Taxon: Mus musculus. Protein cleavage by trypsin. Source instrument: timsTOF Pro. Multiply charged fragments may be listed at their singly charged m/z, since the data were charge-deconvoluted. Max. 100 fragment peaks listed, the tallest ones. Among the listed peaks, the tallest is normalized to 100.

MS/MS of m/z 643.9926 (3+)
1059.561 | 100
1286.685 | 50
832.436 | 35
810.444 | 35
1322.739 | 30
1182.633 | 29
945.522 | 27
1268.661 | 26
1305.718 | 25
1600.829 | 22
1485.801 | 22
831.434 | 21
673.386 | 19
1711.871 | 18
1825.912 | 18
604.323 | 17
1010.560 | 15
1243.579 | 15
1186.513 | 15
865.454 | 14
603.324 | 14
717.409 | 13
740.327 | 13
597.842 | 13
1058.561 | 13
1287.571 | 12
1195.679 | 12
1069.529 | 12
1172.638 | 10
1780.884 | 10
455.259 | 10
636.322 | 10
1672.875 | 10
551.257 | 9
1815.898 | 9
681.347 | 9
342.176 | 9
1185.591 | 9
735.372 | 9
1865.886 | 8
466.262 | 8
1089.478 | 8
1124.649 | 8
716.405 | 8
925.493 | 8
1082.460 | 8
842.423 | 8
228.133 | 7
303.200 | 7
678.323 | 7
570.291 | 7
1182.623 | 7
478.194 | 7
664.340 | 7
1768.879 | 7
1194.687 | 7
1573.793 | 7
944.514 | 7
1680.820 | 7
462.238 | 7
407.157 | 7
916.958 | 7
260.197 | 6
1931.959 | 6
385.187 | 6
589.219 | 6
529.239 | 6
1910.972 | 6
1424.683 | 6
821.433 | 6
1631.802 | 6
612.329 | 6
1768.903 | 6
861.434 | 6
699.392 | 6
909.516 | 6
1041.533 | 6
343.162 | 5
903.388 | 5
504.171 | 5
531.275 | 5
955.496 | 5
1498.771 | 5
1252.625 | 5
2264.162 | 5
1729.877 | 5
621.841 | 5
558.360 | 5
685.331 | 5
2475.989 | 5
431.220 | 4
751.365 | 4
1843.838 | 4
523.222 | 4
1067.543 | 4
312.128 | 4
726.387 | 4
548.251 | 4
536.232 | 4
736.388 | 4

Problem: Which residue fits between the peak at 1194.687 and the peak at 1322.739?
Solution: Gap: 128.052 | Match: glutamine (Q) | Residue mass: 128.059

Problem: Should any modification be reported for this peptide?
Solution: None to report.

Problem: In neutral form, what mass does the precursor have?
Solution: 1928.956 Da, obtained as 3 × (m/z − 1.00728).

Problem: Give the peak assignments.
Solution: 260.197 (y2), 312.128 (b3-H2O), 343.162 (int(DNL)), 407.157 (int(QDY)), 455.259 (y8 2+), 478.194 (int(DYQA)), 558.360 (y5), 597.842 (y11 2+), 673.386 (y6), 810.444 (y7), 903.388 (b8-NH3), 909.516 (y8), 1010.560 (y9), 1194.687 (y11), 1305.718 (y12-NH3), 1322.739 (y12), 1485.801 (y13), 1600.829 (y14), 1711.871 (y15-NH3)

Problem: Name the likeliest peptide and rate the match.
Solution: NSQDYQALTVHDNLAIK (prob. 99%)

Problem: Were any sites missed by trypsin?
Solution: Count: 0.